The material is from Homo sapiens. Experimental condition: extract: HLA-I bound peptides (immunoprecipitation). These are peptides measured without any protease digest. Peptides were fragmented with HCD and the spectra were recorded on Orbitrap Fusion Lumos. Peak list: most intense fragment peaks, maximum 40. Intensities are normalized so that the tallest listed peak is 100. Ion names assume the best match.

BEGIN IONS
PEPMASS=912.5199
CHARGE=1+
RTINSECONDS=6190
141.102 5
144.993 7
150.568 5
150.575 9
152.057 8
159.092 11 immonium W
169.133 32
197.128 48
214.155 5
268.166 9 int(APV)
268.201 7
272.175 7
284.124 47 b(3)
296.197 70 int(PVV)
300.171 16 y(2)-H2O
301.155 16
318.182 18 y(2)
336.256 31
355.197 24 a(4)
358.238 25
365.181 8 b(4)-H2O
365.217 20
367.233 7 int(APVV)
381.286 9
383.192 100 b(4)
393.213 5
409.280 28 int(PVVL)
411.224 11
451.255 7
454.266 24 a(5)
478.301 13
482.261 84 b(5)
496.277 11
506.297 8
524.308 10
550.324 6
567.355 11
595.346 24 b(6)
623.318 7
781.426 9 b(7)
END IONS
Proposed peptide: DAPVVLWL
Confidence: 0.99
Competing matches: none
Formula: C45H69N9O11
Precursor error: +1.1 ppm
Backbone bonds with an ion: 5 of 7
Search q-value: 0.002